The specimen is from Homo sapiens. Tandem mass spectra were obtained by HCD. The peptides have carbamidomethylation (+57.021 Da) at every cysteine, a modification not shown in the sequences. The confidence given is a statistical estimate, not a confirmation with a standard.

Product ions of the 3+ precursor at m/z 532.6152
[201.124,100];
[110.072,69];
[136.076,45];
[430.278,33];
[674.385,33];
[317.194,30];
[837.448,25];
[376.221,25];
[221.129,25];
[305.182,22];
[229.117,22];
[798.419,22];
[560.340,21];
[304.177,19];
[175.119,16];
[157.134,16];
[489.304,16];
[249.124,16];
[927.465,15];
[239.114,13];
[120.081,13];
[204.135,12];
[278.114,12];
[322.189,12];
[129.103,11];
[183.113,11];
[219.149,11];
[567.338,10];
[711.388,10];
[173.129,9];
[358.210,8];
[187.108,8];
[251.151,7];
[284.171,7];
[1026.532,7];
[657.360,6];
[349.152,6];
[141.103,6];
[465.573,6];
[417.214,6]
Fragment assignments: immonium H (110.07) | immonium F (120.08) | a_2 (157.13) | y_1 (175.12) | y_5(2+) (284.17) | b_3-H2O (304.18) | y_3 (317.19) | b_3 (322.19) | y_4 (430.28) | y_5 (567.34) | y_7 (711.39) | b_7 (798.42) | y_9 (927.47) | y_10 (1026.53)
Hits:
  AIHTFVQ(deam)SGSHLAAR, secure
Modifications: deamidation on Q7; Elemental formula: C70H110N22O21; Calculated monoisotopic mass: 1594.8216 Da; Error: +1.4 ppm; Species: Homo sapiens; Measured neutral mass: 1594.824 Da